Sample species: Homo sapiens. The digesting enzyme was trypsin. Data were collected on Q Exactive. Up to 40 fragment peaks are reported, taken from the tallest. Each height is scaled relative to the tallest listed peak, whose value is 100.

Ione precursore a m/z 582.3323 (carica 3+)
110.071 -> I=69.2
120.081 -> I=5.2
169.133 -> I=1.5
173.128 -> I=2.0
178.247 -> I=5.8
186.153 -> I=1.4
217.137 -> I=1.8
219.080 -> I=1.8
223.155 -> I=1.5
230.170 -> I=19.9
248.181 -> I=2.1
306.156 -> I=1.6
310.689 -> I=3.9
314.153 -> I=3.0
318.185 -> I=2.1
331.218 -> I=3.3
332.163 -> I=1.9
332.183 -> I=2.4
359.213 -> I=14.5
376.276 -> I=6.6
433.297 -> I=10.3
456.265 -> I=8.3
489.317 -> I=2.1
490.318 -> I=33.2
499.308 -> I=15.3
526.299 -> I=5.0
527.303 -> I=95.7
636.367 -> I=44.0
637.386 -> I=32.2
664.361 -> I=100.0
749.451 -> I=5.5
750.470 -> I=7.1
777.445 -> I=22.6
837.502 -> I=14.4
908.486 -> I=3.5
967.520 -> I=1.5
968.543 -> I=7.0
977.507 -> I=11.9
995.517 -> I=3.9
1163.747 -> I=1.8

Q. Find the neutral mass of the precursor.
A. 1743.975 Da; that is (m/z − 1.00728) times 3.

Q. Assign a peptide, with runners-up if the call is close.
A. {"[TMT6plex]-EPAHLMSLFGGK[TMT6plex]": "99%"}

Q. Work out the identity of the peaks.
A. 376.276 = y(1); 433.297 = y(2); 490.318 = y(3); 637.386 = y(4); 750.470 = y(5); 837.502 = y(6); 968.543 = y(7); 359.213 = b(1); 456.265 = b(2); 527.303 = b(3); 664.361 = b(4); 777.445 = b(5); 908.486 = b(6); 995.517 = b(7); 977.507 = b(7)-H2O; 331.218 = a(1); 499.308 = a(3); 636.367 = a(4); 749.451 = a(5); 967.520 = a(7); 219.080 = int. MS; 306.156 = int. PAH; 314.153 = int. LMS-H2O; 332.163 = int. LMS; 110.071 = immonium H; 120.081 = immonium F; 230.170 = whole tag

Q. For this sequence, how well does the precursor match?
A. Compared with the calculated m/z (582.3322), the error amounts to +0.2 ppm.

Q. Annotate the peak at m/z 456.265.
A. m/z 456.265 corresponds to b(2), i.e. the first 2 residues (EP), charge 1+.